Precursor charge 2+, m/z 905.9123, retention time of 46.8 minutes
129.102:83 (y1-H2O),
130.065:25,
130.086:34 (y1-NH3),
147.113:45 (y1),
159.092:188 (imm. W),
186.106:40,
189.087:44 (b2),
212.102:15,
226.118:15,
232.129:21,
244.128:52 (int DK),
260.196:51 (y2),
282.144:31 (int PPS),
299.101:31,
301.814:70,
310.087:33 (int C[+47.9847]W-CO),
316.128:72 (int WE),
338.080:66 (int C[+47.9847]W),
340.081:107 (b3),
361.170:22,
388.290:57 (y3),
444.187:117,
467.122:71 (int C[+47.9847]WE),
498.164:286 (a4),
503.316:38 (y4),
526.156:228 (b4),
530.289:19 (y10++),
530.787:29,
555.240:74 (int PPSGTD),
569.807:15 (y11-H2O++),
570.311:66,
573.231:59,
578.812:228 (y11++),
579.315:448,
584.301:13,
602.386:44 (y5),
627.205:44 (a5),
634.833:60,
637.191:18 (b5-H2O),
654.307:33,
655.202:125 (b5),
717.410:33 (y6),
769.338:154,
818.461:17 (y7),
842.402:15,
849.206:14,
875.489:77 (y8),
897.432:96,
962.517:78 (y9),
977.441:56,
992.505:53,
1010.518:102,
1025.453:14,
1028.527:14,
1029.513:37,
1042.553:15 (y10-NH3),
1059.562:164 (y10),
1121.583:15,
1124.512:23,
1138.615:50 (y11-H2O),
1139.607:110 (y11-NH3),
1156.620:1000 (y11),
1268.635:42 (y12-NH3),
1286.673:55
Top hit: TSC[+47.9847]WEPPSGTDVDKLK
Confidence: 0.90
Lower-ranked matches: n/a
Modifications: trioxidation on C3 | Mass error: +0.5 ppm | Intensity explained: 68% | Protein match: Peptidyl-prolyl cis-trans isomerase (SMACR_08818, A0A8S8ZGL9) | Measured neutral mass: 1809.810 Da | Stretches of unproven order: T1-S2

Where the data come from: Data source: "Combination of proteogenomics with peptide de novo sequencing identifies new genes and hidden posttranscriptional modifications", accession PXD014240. Derived from Sordaria macrospora. The sample: strain: R19027 (wild type); genotype: wild type; genome: PRJNA391581; material: mycelium; time: 7 days; medium: BMM liquid medium; method: trypsin digestion, pH 8. Cleavage enzyme: trypsin.